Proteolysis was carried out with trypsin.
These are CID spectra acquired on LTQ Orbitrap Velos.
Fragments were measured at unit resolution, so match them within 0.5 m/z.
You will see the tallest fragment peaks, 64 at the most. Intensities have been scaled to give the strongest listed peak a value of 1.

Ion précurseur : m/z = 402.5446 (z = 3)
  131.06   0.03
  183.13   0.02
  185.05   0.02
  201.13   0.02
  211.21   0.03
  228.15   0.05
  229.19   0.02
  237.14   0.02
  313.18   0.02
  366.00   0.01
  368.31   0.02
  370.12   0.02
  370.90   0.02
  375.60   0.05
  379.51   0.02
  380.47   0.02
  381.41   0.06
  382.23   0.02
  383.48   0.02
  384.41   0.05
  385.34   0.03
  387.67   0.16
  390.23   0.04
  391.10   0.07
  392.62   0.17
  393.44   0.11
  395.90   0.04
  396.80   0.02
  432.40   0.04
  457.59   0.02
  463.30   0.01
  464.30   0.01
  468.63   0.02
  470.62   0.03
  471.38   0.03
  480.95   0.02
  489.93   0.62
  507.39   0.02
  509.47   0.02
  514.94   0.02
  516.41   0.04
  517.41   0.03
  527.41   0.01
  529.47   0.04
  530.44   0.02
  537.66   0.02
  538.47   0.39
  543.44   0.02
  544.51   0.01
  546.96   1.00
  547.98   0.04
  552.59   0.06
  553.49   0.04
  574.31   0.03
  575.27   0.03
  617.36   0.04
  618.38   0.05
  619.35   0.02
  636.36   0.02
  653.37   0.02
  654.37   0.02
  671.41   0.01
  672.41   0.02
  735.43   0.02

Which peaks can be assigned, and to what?
228.15 -> b2; 432.40 -> y7++; 489.93 -> y8++; 546.96 -> y9++

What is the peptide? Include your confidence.
* LNDKAM[Oxidation]EQLK | 0.99

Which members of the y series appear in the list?
y7, y8 and y9.

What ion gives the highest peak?
That's y9++ at m/z 546.96, in other words the last 9 residues (NDKAMEQLK), charge 2+.

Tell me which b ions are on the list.
b2.